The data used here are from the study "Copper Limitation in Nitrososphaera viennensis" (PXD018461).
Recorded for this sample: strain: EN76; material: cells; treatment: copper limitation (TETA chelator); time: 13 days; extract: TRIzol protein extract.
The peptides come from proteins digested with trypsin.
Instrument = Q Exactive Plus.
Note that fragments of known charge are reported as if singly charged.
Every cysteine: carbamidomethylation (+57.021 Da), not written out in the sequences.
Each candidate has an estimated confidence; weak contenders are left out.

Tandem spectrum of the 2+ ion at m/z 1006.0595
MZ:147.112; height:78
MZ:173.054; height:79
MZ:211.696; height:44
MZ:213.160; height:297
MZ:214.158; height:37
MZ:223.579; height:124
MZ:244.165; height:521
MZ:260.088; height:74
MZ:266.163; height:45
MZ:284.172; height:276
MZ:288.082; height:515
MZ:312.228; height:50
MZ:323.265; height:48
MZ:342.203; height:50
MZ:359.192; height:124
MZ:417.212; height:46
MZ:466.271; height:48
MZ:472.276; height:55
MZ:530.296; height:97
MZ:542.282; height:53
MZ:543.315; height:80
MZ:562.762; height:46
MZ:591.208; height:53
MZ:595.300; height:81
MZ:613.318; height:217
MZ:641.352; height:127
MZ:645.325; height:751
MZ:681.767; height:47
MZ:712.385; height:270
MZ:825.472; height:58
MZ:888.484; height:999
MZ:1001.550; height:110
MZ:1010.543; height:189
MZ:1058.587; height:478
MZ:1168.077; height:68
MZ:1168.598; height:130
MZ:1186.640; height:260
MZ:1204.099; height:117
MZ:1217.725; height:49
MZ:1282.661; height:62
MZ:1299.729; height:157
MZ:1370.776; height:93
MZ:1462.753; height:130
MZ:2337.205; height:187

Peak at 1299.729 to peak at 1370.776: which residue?
The observed gap, 71.047, agrees with the residue mass of alanine (A), 71.037.

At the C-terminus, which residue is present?
Lysine, i.e. K.

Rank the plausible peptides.
VLVEEAALQGIPTFAIDPK 99%

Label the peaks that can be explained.
ion	m/z
y1	147.112
b2	213.160
y2	244.165
b3	312.228
int LVE	342.203
y3	359.192
int PTFA	417.212
y4	472.276
int PTFAI	530.296
y5	543.315
b6	641.352
int PTFAID	645.325
b7	712.385
b8	825.472
y8	888.484
b10	1010.543
y10	1058.587
y11	1186.640
y12	1299.729
y13	1370.776

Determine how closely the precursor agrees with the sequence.
Theoretical m/z 1006.0591; mass error +0.3 ppm.

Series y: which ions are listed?
y1, y2, y3, y4, y5, y8, y10, y11, y12 and y13.

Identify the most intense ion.
Peak m/z 888.484 -> y8: the last 8 residues (PTFAIDPK), charge 1+.